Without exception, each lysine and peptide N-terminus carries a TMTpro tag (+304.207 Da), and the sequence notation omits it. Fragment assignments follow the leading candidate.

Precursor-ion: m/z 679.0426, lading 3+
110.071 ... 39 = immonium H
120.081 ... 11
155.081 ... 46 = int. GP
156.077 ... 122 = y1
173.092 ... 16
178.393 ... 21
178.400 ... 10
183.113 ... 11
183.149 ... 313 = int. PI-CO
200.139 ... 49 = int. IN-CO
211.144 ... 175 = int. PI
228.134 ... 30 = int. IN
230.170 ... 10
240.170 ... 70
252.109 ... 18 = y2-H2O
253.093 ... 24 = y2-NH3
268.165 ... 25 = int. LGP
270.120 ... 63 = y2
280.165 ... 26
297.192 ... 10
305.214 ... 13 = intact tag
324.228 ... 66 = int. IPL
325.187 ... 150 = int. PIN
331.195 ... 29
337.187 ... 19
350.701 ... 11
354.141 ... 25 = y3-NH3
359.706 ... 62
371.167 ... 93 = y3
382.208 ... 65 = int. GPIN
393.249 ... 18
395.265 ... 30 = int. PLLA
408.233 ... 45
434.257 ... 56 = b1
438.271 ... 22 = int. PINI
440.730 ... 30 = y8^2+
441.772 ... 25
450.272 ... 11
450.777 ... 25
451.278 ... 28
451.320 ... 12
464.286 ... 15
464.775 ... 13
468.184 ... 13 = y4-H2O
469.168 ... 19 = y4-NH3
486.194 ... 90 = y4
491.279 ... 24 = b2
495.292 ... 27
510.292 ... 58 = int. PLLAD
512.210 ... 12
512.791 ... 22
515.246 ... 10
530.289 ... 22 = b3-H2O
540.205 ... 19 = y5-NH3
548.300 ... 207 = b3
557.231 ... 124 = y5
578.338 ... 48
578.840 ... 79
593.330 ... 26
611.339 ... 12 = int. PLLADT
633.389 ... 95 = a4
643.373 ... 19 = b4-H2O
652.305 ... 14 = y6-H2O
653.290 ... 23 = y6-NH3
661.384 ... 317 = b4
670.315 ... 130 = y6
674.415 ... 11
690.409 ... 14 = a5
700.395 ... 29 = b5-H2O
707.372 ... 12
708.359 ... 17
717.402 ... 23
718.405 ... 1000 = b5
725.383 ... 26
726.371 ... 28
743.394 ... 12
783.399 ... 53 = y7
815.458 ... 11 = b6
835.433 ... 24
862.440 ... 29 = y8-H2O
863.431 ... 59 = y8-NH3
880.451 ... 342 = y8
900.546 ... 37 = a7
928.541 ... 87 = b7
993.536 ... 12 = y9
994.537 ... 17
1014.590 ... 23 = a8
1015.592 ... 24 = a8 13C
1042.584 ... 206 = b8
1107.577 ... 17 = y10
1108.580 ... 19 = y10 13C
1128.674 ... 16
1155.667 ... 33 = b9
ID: EGGLGPINIPLLADTNH - high
Precursor mass error: -0.5 ppm
Intensity explained: 84%
Observed mass: 2034.106 Da
Termini: one end was not made by the enzyme
Order not shown by the fragments: none

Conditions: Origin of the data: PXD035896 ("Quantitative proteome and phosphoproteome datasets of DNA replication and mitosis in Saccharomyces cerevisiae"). Sample organism: Saccharomyces cerevisiae. The sample: strain: W303; material: cells; genotype: wild type; medium: YEPD (yeast extract, peptone, glucose); method: TMT isobaric labelling. The sample was digested using trypsin. Ions fragmented via HCD.